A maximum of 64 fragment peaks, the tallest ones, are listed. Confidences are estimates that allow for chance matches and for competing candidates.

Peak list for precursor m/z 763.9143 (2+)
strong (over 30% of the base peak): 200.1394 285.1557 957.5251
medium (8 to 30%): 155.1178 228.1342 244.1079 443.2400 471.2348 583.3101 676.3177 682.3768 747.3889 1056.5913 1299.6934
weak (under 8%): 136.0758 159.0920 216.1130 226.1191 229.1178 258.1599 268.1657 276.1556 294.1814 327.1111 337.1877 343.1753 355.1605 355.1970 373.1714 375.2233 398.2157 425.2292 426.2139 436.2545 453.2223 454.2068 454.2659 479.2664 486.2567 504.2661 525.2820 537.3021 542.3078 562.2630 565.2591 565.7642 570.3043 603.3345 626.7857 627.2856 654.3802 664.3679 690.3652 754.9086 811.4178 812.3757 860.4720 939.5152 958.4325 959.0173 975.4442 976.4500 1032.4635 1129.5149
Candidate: [+57.0215]-GIGWVPIGSVEVEK
Confidence in the match: moderate, 65%
Neutral mass: 1525.814 Da
Fragment assignments: 276.1556 (y2); 375.2233 (y3); 504.2661 (y4); 603.3345 (y5); 690.3652 (y6); 747.3889 (y7); 860.4720 (y8); 957.5251 (y9); 479.2664 (y9^2); 1056.5913 (y10); 1299.6934 (y12); 228.1342 (b2); 285.1557 (b3); 471.2348 (b4); 570.3043 (b5); 486.2567 (y4-18); 939.5152 (y9-18); 453.2223 (b4-18); 200.1394 (a2); 443.2400 (a4); 542.3078 (a5); 754.9086 (prec-18^2); 216.1130 (int(GW-28)); 229.1178 (int(VE)); 244.1079 (int(GW)); 268.1657 (int(PIG)); 343.1753 (int(GWV)); 355.1970 (int(PIGS)); 373.1714 (int(GSVE)); 454.2659 (int(PIGSV)); 583.3101 (int(PIGSVE)); 159.0920 (imm(W))

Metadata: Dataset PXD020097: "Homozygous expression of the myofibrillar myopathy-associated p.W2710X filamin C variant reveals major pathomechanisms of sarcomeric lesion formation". The biological material was derived from Mus musculus. Experimental condition: material: soleus muscle fiber sarcoplasm, laser-microdissected; extract: tryptic digest. Digestion: trypsin. MS used: Q Exactive.